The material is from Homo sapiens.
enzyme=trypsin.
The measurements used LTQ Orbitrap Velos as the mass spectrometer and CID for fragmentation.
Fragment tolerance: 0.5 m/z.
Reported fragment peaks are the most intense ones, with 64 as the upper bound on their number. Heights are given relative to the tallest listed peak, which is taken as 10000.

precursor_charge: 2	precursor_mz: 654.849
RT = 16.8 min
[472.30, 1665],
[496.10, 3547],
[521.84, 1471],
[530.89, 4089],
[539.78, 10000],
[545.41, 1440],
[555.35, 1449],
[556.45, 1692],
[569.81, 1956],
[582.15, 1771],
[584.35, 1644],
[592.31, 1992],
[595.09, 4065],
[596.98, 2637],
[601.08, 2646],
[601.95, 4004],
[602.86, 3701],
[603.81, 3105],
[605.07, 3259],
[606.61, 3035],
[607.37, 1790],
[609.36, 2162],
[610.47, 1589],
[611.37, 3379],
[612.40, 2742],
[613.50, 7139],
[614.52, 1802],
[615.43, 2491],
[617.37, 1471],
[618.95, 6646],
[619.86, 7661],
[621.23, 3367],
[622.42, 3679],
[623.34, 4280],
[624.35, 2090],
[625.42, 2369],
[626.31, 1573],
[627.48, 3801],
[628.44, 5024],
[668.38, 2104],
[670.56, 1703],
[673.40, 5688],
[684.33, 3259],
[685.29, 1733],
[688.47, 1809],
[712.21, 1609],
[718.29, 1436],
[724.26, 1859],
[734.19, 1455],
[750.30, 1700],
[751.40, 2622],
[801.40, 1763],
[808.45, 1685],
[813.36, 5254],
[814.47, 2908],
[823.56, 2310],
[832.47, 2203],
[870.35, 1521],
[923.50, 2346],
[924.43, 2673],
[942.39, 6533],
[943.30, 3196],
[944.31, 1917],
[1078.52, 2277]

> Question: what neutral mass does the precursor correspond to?
1307.683 Da. Working: subtract the proton mass 1.00728 from the m/z, then multiply by 2.

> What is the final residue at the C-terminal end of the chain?
Lysine [K].

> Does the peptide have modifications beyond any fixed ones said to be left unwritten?
Yes, it bears a heavy SILAC label on K3 and a heavy SILAC label on K11.

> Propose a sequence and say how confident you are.
TEK(+8)EESTEVLK(+8)
Probability: 98%
Also possible: n/a

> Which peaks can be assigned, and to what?
684.33  y6
813.36  y7
942.39  y8
1078.52  y9
539.78  y9++
712.21  b6
496.10  b4 or y4
924.43  y8-H2O or b8-H2O
685.29  y6 isotope
814.47  y7 isotope
943.30  y8 isotope

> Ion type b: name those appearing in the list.
b6.

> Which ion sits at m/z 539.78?
The ion y9++ accounts for m/z 539.78: the last 9 residues (KEESTEVLK), charge 2+.

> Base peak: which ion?
m/z 539.78 corresponds to y9++, i.e. the last 9 residues (KEESTEVLK), charge 2+.